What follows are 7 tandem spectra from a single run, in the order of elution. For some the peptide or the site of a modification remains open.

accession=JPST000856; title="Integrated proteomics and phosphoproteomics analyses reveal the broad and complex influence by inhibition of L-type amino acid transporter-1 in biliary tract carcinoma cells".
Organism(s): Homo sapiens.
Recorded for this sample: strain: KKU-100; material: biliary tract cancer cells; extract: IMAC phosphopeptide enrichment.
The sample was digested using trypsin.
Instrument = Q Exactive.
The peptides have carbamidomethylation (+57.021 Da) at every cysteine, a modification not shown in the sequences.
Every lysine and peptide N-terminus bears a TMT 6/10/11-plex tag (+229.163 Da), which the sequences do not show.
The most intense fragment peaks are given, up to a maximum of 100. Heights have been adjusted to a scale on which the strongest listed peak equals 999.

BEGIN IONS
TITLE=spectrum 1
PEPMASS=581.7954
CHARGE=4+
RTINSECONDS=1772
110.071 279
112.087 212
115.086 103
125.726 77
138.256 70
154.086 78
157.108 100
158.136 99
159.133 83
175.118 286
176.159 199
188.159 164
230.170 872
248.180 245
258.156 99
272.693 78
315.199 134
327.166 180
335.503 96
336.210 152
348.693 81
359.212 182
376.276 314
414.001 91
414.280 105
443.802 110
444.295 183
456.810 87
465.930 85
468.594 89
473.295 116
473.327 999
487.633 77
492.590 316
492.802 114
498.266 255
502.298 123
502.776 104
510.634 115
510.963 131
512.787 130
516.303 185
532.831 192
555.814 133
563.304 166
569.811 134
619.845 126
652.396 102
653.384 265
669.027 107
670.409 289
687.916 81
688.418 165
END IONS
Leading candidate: ERRPSPGEM[+15.9949]RDQS[+79.9663]PK
Reliability: very likely
Could also be: ERRPS[+79.9663]PGEM[+15.9949]RDQSPK [long shot]
Positional isomers that this scan does not fully resolve.
Peak annotations (first sequence):
m/z 112.087: imm(R-17)
m/z 230.170: whole tag
m/z 336.210: b3(2+)
m/z 359.212: b1
m/z 376.276: y1
m/z 473.327: y2
m/z 569.811: b8(2+)
m/z 670.409: y4-98

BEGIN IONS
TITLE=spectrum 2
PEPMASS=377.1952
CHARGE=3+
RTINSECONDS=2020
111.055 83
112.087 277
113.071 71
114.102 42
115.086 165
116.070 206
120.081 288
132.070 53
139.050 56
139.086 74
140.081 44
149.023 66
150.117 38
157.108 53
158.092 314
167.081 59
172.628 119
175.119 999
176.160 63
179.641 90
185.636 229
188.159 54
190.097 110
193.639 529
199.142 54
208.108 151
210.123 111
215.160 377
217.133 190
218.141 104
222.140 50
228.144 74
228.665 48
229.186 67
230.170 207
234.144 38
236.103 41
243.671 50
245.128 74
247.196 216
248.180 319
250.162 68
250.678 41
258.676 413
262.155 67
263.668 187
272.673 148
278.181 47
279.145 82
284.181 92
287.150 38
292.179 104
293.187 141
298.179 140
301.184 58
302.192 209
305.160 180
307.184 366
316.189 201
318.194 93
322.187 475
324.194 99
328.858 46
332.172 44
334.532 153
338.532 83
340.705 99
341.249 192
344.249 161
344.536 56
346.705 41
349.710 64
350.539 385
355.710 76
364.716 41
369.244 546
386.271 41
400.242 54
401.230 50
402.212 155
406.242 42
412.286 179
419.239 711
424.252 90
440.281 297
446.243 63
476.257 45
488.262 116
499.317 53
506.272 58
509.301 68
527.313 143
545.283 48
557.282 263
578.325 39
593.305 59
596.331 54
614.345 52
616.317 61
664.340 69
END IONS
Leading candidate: RASS[+79.9663]PFR
Reliability: likely
Could also be: RAS[+79.9663]SPFR [long shot]
Positional isomers that this scan does not fully resolve.
Peak annotations (first sequence):
m/z 112.087: imm(R-17)
m/z 120.081: imm(F)
m/z 157.108: y1-18
m/z 158.092: y1-17
m/z 175.119: y1
m/z 193.639: b1(2+)
m/z 210.123: y3(2+)
m/z 230.170: whole tag
m/z 263.668: b3-18(2+)
m/z 272.673: b3(2+)
m/z 305.160: y2-17
m/z 307.184: b4-98(2+)
m/z 322.187: y2
m/z 344.536: prec-98(3+)
m/z 355.710: b5-98(2+)
m/z 386.271: b1
m/z 401.230: y3-18
m/z 402.212: y3-17
m/z 419.239: y3
m/z 440.281: b2-17
m/z 488.262: y4-98
m/z 527.313: b3-17

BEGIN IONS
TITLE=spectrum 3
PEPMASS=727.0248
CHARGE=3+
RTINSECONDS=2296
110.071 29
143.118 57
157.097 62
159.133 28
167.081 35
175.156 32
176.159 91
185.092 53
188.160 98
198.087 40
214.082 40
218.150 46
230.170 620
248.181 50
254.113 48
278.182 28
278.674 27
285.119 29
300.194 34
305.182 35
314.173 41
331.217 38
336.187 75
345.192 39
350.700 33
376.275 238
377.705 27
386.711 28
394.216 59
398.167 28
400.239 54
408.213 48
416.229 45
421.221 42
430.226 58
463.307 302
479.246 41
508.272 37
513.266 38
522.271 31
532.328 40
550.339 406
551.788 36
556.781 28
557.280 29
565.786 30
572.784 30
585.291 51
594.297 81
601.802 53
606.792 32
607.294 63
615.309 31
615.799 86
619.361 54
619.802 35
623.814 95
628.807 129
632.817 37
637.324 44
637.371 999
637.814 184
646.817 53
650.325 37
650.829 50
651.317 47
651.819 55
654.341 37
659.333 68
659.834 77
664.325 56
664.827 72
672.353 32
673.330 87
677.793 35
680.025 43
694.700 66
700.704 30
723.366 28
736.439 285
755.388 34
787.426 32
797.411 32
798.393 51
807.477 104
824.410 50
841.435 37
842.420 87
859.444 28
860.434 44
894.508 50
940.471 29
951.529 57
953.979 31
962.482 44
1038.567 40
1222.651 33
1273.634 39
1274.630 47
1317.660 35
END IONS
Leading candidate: TS[+79.9663]RDTSPSSGSAVSSSK
Reliability: toss-up
Could also be: TSRDT[+79.9663]SPSSGSAVSSSK [long shot]; TSRDTS[+79.9663]PSSGSAVSSSK [long shot]; T[+79.9663]SRDTSPSSGSAVSSSK [long shot]
Positional isomers that this scan does not fully resolve.
Peak annotations (first sequence):
m/z 157.097: internal-SP-28
m/z 167.081: internal-SP-18
m/z 185.092: internal-SP
m/z 230.170: whole tag
m/z 278.674: b3-98(2+)
m/z 331.217: b1
m/z 336.187: b4-98(2+)
m/z 376.275: y1
m/z 386.711: b5-98(2+)
m/z 400.239: b2-98
m/z 430.226: b6-98(2+)
m/z 463.307: y2
m/z 522.271: b8-98(2+)
m/z 532.328: y3-18
m/z 550.339: y3
m/z 565.786: b9-98(2+)
m/z 594.297: b10-98(2+)
m/z 619.361: y4-18
m/z 637.371: y4
m/z 637.814: b11-98(2+)
m/z 673.330: b12-98(2+)
m/z 677.793: b11-18(2+)
m/z 736.439: y5
m/z 807.477: y6
m/z 841.435: y15(2+)
m/z 859.444: b6-98
m/z 894.508: y7
m/z 951.529: y8
m/z 1038.567: y9
m/z 1222.651: y11

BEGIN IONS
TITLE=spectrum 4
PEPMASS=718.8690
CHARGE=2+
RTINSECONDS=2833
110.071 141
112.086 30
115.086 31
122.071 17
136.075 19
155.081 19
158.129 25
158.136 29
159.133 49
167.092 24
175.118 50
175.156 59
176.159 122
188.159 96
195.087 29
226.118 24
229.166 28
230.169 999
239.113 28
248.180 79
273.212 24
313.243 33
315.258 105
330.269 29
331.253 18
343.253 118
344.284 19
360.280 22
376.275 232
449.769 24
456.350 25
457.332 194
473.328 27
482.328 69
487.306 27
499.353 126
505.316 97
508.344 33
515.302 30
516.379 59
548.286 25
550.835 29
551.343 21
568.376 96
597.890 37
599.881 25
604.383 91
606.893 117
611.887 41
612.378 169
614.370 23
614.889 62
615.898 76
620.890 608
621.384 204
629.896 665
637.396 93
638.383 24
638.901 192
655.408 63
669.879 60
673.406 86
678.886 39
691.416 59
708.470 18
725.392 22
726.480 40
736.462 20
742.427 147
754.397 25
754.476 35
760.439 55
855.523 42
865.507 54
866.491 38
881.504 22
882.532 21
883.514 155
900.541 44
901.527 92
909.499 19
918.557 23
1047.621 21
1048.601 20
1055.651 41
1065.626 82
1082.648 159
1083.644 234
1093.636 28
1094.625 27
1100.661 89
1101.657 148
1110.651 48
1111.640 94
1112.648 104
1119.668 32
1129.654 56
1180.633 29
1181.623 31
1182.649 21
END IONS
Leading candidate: IRS[+79.9663]S[+79.9663]VEK
Reliability: very likely
Peak annotations:
m/z 112.086: imm(R-17)
m/z 230.169: whole tag
m/z 315.258: a1
m/z 343.253: b1
m/z 376.275: y1
m/z 482.328: b2-17
m/z 487.306: y2-18
m/z 499.353: b2
m/z 505.316: y2
m/z 568.376: b3-98
m/z 604.383: y3
m/z 669.879: prec-98(2+)
m/z 673.406: y4-98

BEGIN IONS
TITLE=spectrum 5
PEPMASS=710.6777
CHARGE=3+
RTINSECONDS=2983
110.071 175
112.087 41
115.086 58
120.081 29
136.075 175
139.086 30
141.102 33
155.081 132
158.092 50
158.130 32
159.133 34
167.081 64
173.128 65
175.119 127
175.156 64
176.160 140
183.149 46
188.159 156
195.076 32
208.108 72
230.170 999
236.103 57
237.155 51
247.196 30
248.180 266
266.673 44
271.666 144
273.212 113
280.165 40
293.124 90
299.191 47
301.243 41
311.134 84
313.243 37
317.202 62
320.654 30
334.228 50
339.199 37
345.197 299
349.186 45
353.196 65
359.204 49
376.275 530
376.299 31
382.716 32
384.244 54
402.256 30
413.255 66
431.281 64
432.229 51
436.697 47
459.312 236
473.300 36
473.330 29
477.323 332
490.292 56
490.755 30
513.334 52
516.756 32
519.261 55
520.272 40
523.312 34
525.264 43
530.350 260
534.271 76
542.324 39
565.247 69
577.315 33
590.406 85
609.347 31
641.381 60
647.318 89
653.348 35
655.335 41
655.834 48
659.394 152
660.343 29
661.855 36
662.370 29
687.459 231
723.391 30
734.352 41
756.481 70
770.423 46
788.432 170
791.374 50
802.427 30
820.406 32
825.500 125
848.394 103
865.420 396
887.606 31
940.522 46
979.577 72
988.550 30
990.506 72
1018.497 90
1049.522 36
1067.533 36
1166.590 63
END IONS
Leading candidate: SRS[+79.9663]YSSTSIEEAM[+15.9949]K
Reliability: near certain
Peak annotations:
m/z 112.087: imm(R-17)
m/z 136.075: imm(Y)
m/z 230.170: whole tag
m/z 237.155: b2(2+)
m/z 271.666: b3-98(2+)
m/z 317.202: b1
m/z 320.654: b3(2+)
m/z 353.196: b4-98(2+)
m/z 376.275: y1
m/z 436.697: b5-18(2+)
m/z 459.312: y2-64
m/z 473.300: b2
m/z 490.755: b7-98(2+)
m/z 523.312: y2
m/z 530.350: y3-64
m/z 534.271: b8-98(2+)
m/z 542.324: b3-98
m/z 577.315: y3-17
m/z 655.335: b10-98(2+)
m/z 655.834: b10-98(2+) 13C
m/z 659.394: y4-64
m/z 723.391: y4
m/z 788.432: y5-64
m/z 988.550: y7-64
m/z 1067.533: b8-98

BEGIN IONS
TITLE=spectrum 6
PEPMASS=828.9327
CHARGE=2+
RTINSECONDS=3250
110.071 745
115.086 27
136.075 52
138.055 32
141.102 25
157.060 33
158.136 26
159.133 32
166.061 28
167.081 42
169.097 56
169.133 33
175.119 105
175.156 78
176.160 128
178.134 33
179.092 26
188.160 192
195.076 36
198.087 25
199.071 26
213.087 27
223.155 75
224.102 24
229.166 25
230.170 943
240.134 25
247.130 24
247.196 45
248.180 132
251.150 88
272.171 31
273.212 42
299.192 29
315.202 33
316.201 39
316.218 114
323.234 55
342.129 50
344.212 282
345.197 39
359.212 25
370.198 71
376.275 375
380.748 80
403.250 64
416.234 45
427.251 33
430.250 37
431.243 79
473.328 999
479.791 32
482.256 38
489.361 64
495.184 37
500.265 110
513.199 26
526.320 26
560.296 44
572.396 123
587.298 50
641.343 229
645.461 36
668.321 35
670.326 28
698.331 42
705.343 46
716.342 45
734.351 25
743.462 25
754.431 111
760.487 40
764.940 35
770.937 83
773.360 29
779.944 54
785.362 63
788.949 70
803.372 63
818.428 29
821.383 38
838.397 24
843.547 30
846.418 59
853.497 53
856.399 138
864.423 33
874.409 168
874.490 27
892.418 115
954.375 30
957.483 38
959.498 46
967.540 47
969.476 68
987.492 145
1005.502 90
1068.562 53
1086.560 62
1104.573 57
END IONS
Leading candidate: NSS[+79.9663]SESAIVPK
Reliability: likely
Could also be: NSSS[+79.9663]ESAIVPK [long shot]; NSSSES[+79.9663]AIVPK [long shot]
Positional isomers that this scan does not fully resolve.
Peak annotations (first sequence):
m/z 230.170: whole tag
m/z 316.218: a1
m/z 344.212: b1
m/z 376.275: y1
m/z 403.250: a2
m/z 431.243: b2
m/z 473.328: y2
m/z 500.265: b3-98
m/z 572.396: y3
m/z 587.298: b4-98
m/z 716.342: b5-98
m/z 779.944: prec-98(2+)
m/z 803.372: b6-98
m/z 843.547: y6
m/z 874.409: b7-98
m/z 954.375: b7-18
m/z 987.492: b8-98
m/z 1086.560: b9-98

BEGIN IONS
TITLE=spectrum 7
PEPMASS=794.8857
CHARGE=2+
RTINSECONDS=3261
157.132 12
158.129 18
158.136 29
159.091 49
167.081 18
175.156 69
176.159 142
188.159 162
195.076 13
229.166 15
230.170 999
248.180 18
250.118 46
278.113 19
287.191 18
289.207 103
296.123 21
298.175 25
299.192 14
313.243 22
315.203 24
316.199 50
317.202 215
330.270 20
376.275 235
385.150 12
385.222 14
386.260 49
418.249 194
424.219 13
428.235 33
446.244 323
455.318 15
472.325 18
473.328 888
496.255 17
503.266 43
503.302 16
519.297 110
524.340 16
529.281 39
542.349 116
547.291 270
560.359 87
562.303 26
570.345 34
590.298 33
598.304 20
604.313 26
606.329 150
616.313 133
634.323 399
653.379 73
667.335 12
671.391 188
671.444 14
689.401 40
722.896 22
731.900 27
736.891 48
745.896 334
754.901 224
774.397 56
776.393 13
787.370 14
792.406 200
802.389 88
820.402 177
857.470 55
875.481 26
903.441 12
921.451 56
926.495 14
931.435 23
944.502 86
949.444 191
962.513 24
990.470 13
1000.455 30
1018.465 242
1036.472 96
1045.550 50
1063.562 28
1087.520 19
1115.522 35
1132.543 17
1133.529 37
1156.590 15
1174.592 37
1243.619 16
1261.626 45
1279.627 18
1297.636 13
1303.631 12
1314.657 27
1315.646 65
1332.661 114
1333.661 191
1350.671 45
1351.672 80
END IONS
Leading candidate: SETSWES[+79.9663]PK
Reliability: near certain
Peak annotations:
m/z 159.091: imm(W)
m/z 230.170: whole tag
m/z 289.207: a1
m/z 317.202: b1
m/z 376.275: y1
m/z 418.249: a2
m/z 428.235: b2-18
m/z 446.244: b2
m/z 455.318: y2-18
m/z 473.328: y2
m/z 519.297: a3
m/z 529.281: b3-18
m/z 542.349: y3-98
m/z 547.291: b3
m/z 606.329: a4
m/z 616.313: b4-18
m/z 634.323: b4
m/z 671.391: y4-98
m/z 745.896: prec-98(2+)
m/z 792.406: a5
m/z 802.389: b5-18
m/z 820.402: b5
m/z 857.470: y5-98
m/z 921.451: a6
m/z 931.435: b6-18
m/z 944.502: y6-98
m/z 949.444: b6
m/z 1018.465: b7-98
m/z 1045.550: y7-98
m/z 1115.522: b8-98
m/z 1174.592: y8-98